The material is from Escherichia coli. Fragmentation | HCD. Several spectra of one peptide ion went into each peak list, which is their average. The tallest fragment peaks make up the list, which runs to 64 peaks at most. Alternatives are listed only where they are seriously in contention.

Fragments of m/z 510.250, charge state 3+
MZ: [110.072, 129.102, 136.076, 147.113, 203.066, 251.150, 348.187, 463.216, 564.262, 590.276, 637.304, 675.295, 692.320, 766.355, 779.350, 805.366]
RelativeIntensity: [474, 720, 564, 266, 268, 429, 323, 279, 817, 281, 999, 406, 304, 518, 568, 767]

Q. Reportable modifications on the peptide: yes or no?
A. Yes, this peptide carries deamidation on N11.

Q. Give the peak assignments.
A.
mz,ion
110.07,H immonium
129.10,y1-18
147.11,y1
251.15,b2
348.19,y3
463.22,y4
564.26,y5
637.30,b6
675.30,y6-17
692.32,y6
779.35,y7

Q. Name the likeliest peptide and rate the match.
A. LHSQGNLSQTN[Deamidated]NSK
Confidence: probable
Not ruled out: n/a